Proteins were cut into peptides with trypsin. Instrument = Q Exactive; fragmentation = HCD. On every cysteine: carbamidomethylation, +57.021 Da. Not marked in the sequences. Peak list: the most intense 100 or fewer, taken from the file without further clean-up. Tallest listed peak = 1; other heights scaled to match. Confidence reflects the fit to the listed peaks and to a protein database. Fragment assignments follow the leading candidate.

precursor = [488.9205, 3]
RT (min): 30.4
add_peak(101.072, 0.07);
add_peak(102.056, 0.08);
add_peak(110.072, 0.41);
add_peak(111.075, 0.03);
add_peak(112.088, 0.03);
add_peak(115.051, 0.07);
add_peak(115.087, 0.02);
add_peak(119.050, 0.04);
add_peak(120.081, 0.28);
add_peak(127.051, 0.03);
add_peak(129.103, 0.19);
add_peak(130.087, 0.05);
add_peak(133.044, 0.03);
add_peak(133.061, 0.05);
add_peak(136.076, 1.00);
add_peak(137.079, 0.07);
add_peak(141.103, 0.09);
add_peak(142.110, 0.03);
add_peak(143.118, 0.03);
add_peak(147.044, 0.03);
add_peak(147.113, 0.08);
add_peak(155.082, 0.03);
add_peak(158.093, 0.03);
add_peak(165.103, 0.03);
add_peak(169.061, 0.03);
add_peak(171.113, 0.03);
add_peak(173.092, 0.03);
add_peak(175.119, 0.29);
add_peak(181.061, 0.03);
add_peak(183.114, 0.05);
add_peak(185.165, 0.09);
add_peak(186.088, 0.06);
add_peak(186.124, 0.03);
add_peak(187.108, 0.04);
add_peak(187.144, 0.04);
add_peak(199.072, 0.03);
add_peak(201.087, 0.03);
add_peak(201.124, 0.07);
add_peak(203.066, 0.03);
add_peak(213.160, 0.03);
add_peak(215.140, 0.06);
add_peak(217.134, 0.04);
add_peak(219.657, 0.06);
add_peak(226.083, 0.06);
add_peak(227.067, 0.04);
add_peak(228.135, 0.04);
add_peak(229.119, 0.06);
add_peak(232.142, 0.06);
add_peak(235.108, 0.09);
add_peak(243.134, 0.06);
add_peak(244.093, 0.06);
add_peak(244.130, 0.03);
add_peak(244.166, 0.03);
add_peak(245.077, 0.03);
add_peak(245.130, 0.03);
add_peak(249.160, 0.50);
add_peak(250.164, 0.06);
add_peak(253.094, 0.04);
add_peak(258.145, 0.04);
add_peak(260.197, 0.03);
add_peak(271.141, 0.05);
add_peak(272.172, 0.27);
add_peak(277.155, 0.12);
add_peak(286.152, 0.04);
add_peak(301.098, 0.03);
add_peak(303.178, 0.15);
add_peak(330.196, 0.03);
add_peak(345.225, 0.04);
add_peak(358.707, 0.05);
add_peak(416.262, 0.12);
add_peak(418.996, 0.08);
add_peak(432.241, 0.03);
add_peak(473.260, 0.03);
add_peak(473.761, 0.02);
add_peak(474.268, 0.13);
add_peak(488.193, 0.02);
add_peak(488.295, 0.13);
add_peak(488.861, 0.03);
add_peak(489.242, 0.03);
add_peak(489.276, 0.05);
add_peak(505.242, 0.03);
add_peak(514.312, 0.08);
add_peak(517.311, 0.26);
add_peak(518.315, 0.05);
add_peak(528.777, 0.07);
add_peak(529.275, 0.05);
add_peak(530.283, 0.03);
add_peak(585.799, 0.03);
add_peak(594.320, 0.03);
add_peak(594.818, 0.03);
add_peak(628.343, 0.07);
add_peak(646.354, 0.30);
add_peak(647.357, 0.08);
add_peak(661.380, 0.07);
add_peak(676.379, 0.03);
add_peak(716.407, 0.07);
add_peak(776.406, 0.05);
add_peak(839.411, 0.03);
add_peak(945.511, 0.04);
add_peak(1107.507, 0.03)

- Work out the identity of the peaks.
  [(175.119, "y1 +R"), (303.178, "y2 +Q"), (416.262, "y3 +L"), (517.311, "y4 +T"), (646.354, "y5 +E"), (945.511, "y7 +GK[+114.0429]"), (473.260, "y7++"), (277.155, "b2 +YL"), (158.093, "y1-NH3"), (286.152, "y2-NH3"), (628.343, "y5-H2O"), (585.799, "y9-H2O++"), (249.160, "a2"), (101.072, "imm Q"), (102.056, "imm E"), (112.088, "imm R-NH3"), (136.076, "imm Y"), (137.079, "imm Y isotope"), (250.164, "a2 isotope"), (473.761, "y7++ isotope"), (518.315, "y4 isotope"), (647.357, "y5 isotope")]

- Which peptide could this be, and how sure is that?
  YLENGK[+114.0429]ETLQR
Posterior probability: 99%

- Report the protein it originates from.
  HLA class I histocompatibility antigen, A alpha chain (HLA-A, P04439), residues 195 to 205; it is shared, with other genes numbering 3.

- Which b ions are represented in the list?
  b2.